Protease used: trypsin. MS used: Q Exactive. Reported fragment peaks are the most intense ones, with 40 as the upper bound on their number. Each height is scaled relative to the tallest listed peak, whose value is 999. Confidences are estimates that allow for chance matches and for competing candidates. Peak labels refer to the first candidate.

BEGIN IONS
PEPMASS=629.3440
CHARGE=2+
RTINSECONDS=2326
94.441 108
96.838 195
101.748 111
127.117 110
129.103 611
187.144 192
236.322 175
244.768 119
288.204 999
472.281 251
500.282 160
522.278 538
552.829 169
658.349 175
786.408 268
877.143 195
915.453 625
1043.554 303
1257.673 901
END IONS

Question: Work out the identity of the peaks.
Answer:
288.204  y2 +IR
500.282  y4 +PD
658.349  y6 +GT
786.408  y7 +Q
915.453  y8 +E
1043.554  y9 +K
522.278  y9++
472.281  b4
187.144  a2
1257.673  prec

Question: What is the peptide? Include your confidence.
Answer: TLKEQGTPDIR
Certainty: 0.99